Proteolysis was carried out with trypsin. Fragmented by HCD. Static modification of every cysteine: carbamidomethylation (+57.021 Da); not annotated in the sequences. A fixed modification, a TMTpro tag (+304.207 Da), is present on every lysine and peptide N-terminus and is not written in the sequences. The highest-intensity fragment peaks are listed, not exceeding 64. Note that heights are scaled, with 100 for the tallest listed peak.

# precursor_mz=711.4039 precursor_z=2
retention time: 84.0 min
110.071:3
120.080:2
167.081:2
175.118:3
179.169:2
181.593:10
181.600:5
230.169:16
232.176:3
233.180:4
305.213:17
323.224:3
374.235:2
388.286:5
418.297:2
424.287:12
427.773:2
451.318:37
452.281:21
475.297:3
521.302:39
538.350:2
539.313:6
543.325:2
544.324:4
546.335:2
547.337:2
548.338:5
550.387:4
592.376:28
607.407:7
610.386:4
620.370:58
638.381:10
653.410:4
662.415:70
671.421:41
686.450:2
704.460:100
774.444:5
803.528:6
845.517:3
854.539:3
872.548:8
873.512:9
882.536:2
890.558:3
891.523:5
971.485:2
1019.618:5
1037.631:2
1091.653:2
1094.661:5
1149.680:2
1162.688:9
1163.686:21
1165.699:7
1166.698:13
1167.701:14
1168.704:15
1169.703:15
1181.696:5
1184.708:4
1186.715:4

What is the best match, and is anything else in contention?
FS(ph)VPGVK, confident, 99%

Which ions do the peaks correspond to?
120.080 imm(F), 305.213 intact tag, 424.287 a1, 451.318 y1, 452.281 b1, 521.302 b2-H3PO4, 550.387 y2, 607.407 y3, 620.370 b3-H3PO4, 662.415 prec-H3PO4²⁺, 686.450 y4-H2O, 704.460 y4, 774.444 b5-H3PO4, 803.528 y5, 872.548 y6-H3PO4, 873.512 b6-H3PO4, 971.485 b6

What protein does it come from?
AHNAK nucleoprotein (Ahnak, E9Q616), residues 637 to 643.

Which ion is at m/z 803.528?
The annotation at m/z 803.528 is y5, which stands for the last 5 residues (VPGVK), charge 1+.

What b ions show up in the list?
b1 and b6.